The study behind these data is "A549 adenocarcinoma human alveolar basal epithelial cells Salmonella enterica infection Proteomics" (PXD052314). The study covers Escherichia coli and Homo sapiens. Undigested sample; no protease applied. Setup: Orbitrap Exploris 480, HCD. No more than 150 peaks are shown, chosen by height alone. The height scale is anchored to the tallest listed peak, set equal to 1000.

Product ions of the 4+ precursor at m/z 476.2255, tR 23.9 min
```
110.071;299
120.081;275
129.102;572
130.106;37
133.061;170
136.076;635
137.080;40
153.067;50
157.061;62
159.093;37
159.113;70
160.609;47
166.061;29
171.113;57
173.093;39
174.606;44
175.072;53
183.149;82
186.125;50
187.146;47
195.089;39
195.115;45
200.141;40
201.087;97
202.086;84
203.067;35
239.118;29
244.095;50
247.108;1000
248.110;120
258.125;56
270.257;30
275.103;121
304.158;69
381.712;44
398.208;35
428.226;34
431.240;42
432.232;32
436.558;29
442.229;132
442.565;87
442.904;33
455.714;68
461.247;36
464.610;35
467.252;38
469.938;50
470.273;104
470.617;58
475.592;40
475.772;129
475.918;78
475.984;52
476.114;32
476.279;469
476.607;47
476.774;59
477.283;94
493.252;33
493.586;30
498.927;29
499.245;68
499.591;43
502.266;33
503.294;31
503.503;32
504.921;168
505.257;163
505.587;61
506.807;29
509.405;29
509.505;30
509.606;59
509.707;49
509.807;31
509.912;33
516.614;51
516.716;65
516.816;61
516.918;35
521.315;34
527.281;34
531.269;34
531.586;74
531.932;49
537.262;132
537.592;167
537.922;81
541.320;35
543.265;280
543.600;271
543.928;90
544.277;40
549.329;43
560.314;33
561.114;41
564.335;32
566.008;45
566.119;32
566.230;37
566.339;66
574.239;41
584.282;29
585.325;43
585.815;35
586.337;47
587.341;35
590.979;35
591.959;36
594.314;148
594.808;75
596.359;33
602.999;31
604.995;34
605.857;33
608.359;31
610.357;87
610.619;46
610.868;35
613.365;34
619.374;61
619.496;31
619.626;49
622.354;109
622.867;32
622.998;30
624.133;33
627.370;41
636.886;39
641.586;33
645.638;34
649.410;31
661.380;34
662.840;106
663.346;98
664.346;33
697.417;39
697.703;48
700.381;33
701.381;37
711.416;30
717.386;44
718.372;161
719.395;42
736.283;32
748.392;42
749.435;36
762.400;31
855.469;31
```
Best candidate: [Gln->pyro-Glu]-QYDSTHGKFHGTVKAEN (prob. 0.99)
Molecular formula: C83H120N24O28; Precursor error: +1.3 ppm; Share of listed intensity explained: 42%; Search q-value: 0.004; Protein's organism: Homo sapiens; Neutral mass: 1900.873 Da
Peak annotations:
m/z 247.108: a(2)
m/z 136.076: Y immonium
m/z 110.071: H immonium
m/z 543.265: y(15)+++
m/z 120.081: F immonium
m/z 543.600: y(15)+++ isotope
m/z 133.061: y(1)
m/z 504.921: y(14)+++
m/z 505.257: y(14)+++ isotope
m/z 718.372: y(7)
m/z 594.314: y(11)++
m/z 442.229: y(12)+++
m/z 275.103: b(2)
m/z 248.110: a(2) isotope
m/z 662.840: y(12)++
m/z 663.346: y(12)++ isotope
m/z 201.087: int AE
m/z 442.565: y(12)+++ isotope
m/z 505.587: y(14)+++ 2nd isotope
m/z 175.072: int DS-CO
m/z 244.095: y(2)-H2O
m/z 186.125: int GK
m/z 200.141: int KA
m/z 137.080: Y immonium isotope
m/z 173.093: int AE-CO
m/z 195.089: int HG
m/z 203.067: int DS
m/z 442.904: y(12)+++ 2nd isotope